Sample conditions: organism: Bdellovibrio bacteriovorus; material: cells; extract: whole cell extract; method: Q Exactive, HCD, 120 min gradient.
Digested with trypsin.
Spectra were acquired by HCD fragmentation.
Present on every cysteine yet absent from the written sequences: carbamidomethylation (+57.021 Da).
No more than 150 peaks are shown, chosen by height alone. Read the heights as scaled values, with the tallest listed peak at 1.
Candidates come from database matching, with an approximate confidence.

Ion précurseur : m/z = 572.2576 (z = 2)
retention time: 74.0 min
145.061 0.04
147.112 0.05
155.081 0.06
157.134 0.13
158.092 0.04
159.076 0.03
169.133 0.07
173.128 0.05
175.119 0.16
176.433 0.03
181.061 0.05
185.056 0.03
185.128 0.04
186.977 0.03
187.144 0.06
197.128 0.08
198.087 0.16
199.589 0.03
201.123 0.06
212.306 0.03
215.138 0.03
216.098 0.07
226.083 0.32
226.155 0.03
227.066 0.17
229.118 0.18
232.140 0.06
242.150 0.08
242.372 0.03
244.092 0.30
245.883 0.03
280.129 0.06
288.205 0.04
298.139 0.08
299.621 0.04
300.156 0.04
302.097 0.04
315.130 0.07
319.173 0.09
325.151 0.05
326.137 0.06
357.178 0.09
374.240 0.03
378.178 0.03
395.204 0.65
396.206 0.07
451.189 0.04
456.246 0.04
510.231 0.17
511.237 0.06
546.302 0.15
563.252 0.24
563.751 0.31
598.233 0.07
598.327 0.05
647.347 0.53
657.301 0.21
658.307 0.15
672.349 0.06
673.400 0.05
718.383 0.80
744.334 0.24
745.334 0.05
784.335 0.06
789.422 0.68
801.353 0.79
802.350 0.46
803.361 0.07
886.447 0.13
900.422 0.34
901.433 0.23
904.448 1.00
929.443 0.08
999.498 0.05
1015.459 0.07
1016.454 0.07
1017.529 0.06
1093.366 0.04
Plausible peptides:
- QDVGSFDYGR (prob. 99%)
Modified residues: none | Chemical formula: C49H70N14O18 | Calculated monoisotopic mass: 1142.4993 Da | Bonds covered: 9 of 9 | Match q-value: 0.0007 | Source protein: Outer membrane porin C (ompC, Q8XE41) | Position in protein: 104-113 | Species: Escherichia coli | Neutral mass: 1142.501 Da | Residues the ladder does not order: none
Annotated peaks:
y1+ 175.119
y2+ 232.140
y3+ 395.204
y4+ 510.231
y5+ 657.301
y6+ 744.334
y7+ 801.353
y8+ 900.422
y9+ 1015.459
b2+ 244.092
y1-NH3+ 158.092
y3-NH3+ 378.178
y7-NH3+ 784.335
b2-H2O+ 226.083
b2-NH3+ 227.066
b3-H2O+ 325.151
b3-NH3+ 326.137
a2+ 216.098
prec-H2O++ 563.252
prec-NH3++ 563.751
GS internal 145.061
y3+ isotope 396.206
y4+ isotope 511.237
y5+ isotope 658.307
y6+ isotope 745.334
y7+ isotope 802.350
y7+ 2nd isotope 803.361
y8+ isotope 901.433
y9+ isotope 1016.454